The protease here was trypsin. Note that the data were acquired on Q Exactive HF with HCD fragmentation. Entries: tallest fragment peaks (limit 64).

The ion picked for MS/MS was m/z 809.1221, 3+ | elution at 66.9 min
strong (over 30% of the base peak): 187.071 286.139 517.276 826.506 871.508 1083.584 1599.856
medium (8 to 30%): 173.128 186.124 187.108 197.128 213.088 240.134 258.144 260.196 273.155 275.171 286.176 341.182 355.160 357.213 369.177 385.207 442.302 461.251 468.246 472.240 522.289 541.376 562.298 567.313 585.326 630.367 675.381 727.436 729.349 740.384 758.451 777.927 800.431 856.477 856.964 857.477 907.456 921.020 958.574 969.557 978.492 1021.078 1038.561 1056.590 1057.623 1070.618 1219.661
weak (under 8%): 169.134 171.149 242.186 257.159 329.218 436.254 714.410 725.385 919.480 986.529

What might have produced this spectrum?
GEVVSIKIPFSGKPDPVITWQK
Reliability: firm, 99%

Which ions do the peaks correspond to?
275.171: y2, 461.251: y3, 562.298: y4, 675.381: y5, 871.508: y7, 436.254: y7++, 986.529: y8, 1083.584: y9, 1599.856: y14, 800.431: y14++, 856.964: y15++, 921.020: y16++, 1021.078: y18++, 187.071: b2, 286.139: b3, 385.207: b4, 472.240: b5, 585.326: b6, 357.213: b7++, 826.506: b8, 1070.618: b10, 777.927: b15++, 257.159: y2-H2O, 567.313: b6-H2O, 258.144: a3, 169.134: internal-PV-CO, 186.124: internal-GK, 187.108: internal-VS, 197.128: internal-PV, 213.088: internal-PD, 242.186: internal-IK, 273.155: internal-SGK, 286.176: internal-VVS, 329.218: internal-SIK, 341.182: internal-KPD, 442.302: internal-SIKI, 517.276: internal-PFSGK, 522.289: internal-PDPVI

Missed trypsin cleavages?
Cleavage was missed after K7, for a total of 1.

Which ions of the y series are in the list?
y2, y3, y4, y5, y7, y8, y9, y14, y15, y16 and y18.